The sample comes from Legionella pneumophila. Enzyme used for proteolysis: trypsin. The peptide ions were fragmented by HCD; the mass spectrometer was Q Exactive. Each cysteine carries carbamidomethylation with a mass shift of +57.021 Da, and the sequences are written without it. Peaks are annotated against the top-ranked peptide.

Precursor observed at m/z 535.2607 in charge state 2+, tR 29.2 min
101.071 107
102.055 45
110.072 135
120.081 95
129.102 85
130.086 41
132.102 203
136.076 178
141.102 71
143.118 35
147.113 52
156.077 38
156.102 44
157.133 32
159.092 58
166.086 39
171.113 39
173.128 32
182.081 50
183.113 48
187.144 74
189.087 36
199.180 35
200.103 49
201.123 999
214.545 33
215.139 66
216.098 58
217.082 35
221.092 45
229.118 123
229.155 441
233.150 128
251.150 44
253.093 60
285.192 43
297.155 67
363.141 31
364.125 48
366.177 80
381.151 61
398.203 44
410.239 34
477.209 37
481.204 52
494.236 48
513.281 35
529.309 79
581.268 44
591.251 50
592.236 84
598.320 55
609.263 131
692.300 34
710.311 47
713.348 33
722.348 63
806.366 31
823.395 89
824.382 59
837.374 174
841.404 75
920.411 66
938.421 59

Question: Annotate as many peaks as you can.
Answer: 132.10 [y1 +L], 233.15 [y2 +T], 598.32 [y5 +HLD], 713.35 [y6 +D], 841.40 [y7 +Q], 229.12 [b2 +DI], 609.26 [b5 +QDH], 722.35 [b6 +L], 837.37 [b7 +D], 938.42 [b8 +T], 215.14 [y2-H2O], 823.40 [y7-H2O], 824.38 [y7-NH3], 591.25 [b5-H2O], 592.24 [b5-NH3], 920.41 [b8-H2O], 201.12 [a2], 581.27 [a5], 189.09 [int DT-CO], 217.08 [int DT], 251.15 [int HL], 253.09 [int DH], 366.18 [int DHL], 381.15 [int QDH], 481.20 [int DHLD], 494.24 [int IQDH], 101.07 [Imm-Q], 110.07 [Imm-H]

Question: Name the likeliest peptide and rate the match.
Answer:
1) DIQDHLDTL, 0.99